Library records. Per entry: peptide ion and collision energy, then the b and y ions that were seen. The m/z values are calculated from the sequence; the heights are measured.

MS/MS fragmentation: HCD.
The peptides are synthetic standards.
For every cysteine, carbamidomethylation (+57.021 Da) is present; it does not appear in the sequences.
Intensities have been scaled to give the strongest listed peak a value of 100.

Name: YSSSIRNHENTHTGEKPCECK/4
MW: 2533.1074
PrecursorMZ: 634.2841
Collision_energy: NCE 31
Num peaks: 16
147.113 9 y1
251.103 21 b2
307.143 25 y2
614.262 10 y15+++
623.271 32 y10++
693.269 49 y5
713.827 9 b12++
730.816 19 y12++
733.001 19 y18+++
762.011 100 y19+++
791.022 97 y20+++
821.364 10 y6
857.382 18 b15++
921.430 11 b16++
1007.428 17 y8
1108.476 19 y9

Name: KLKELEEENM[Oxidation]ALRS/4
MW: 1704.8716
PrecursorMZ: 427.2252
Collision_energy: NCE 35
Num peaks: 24
106.050 10 y1
188.121 1 y3++
223.640 2 y4++
242.186 14 b2
250.166 1 b4++
262.151 36 y2
297.157 3 y5++
306.708 3 b5++
370.281 3 b3
371.229 9 b6++
375.235 100 y3
420.876 3 b10+++
435.750 6 b7++
446.272 84 y4
482.250 1 b12+++
499.324 2 b4
500.271 22 b8++
557.293 25 b9++
593.308 5 y5
612.408 2 b5
630.811 1 b10++
741.451 4 b6
870.493 3 b7
999.536 3 b8

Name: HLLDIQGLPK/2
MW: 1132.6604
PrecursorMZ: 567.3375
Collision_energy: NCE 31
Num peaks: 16
147.113 26 y1
244.166 100 y2
251.150 79 b2
357.250 5 y3
364.234 6 b3
389.216 6 b7++
414.271 7 y4
479.261 12 b4
592.345 9 b5
655.414 8 y6
720.404 8 b6
770.441 12 y7
777.425 29 b7
883.525 63 y8
890.509 30 b8
996.609 25 y9

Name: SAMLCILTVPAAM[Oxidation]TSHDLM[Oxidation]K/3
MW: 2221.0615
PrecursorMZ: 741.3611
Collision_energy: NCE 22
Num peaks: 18
147.113 1 y1
159.076 5 b2
290.117 28 b3
403.201 17 b4
563.232 12 b5
617.284 24 y11++
659.318 2 y5
666.818 18 y12++
676.316 12 b6
717.342 50 y13++
773.884 78 y14++
789.400 5 b7
830.426 55 y15++
890.447 2 b8
910.441 100 y16++
966.983 40 y17++
1032.503 7 y18++
1233.560 10 y11

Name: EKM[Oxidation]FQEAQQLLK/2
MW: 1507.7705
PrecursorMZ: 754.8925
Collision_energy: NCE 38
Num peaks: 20
147.113 100 y1
258.145 40 b2
260.197 90 y2
373.281 49 y3
405.179 53 b6++
405.180 53 b3
501.340 42 y4
504.726 6 b8++
629.398 29 y5
680.307 11 b5
700.435 69 y6
809.350 6 b6
829.478 73 y7
880.387 11 b7
957.536 42 y8
1008.445 12 b8
1104.605 62 y9
1136.504 10 b9
1249.588 3 b10
1251.640 8 y10